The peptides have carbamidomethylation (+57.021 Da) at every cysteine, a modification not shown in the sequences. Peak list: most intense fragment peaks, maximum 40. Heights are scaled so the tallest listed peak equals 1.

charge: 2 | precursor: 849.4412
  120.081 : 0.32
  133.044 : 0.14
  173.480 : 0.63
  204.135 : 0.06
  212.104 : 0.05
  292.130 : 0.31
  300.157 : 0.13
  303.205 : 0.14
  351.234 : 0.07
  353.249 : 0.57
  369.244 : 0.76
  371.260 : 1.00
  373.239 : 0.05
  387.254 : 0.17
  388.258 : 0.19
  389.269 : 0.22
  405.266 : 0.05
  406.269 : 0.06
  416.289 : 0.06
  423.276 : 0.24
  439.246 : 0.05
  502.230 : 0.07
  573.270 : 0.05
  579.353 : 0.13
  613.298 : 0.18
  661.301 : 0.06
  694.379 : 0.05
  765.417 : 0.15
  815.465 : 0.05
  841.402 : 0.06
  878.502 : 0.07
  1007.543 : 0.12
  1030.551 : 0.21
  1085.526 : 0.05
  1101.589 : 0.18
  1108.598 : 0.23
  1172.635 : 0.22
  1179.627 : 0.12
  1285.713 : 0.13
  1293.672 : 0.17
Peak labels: 120.08: imm. F; 204.14: y(2); 292.13: b(3); 303.21: y(3); 416.29: y(4); 502.23: b(5)-NH3; 573.27: b(6)-NH3; 579.35: y(5); 694.38: y(6); 765.42: y(7); 878.50: y(8); 1007.54: y(9); 1108.60: y(10); 1179.63: y(11); 1293.67: y(12)
Proposed peptides:
* SGFLNATELADYLVGK | 99%
Modifications: none
Theoretical neutral mass: 1696.8672 Da
Mass error: +0.4 ppm
Matched intensity: 27%
Cleavages seen: 12 of 15
Species: Nitratidesulfovibrio vulgaris
Order not fixed by the main ion series: S1-F3, G15-K16
Looks chimeric with: EGLLLAASQLEGIVER (2+, m/z 849.48): 300.16: b(3); 815.47: y(7); 1030.55: y(9); 1101.59: y(10); 1172.64: y(11); 1285.71: y(12)

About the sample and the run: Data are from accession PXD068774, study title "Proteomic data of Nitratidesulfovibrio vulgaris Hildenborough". Sample origin: Nitratidesulfovibrio vulgaris str. Hildenborough. Experimental condition: strain: Hildenborough DSM 644; material: whole cell pellet; treatment: no sulfamethoxazole; dose: 0 µM; medium: hydrogen, acetate, sulfate; time: day 31, late stationary phase; extract: tryptic digest of crude extract. The digest was prepared with trypsin. Measured on Orbitrap Fusion (HCD).